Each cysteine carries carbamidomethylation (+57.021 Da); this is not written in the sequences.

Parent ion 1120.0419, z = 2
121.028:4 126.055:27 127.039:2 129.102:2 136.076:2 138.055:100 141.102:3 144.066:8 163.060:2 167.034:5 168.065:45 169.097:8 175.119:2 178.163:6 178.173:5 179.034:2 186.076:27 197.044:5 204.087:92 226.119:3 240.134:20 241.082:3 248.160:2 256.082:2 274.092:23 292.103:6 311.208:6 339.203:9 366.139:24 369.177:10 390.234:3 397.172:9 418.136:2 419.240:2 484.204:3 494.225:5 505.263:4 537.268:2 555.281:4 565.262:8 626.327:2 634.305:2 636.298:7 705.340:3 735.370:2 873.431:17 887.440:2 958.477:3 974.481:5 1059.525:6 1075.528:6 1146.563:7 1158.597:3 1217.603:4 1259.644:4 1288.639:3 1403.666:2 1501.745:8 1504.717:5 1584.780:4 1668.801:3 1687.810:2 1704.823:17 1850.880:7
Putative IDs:
1. (pyro)-QADVPAAVTDAAATTPAAEDAATK, confident, 99%
Modifications: cyclisation to pyroglutamate on the N-terminus; Formula: C94H151N25O38; Monoisotopic mass: 2238.0652 Da; Error: +1.8 ppm; Matched intensity: 18%; Protein match: Neuromodulin (Gap43, P06837); Residues: 158-181; Species: Mus musculus; Order taken from the database: Q1-V4, P16-A17, T23-K24
Assigned peaks: y1-H2O at 129.102; y2 at 248.160; a4 at 369.177; y4 at 390.234; b4 at 397.172; b5 at 494.225; y5 at 505.263; a6 at 537.268; b6 at 565.262; y6 at 634.305; b7 at 636.298; y7 at 705.340; b8 at 735.370; y9 at 873.431; y10 at 974.481; y11 at 1075.528; y12 at 1146.563; y13 at 1217.603; y14 at 1288.639; y15 at 1403.666; y16 at 1504.717

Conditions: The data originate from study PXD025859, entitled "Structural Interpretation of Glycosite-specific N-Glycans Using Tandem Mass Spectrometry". Conditions of this sample: organism: Mus musculus; material: brain; treatment: untreated; extract: C18 desalting, MAX then HILIC glycopeptide enrichment. Protein digestion was performed with trypsin. Spectra from Orbitrap Fusion Lumos, fragmentation method HCD.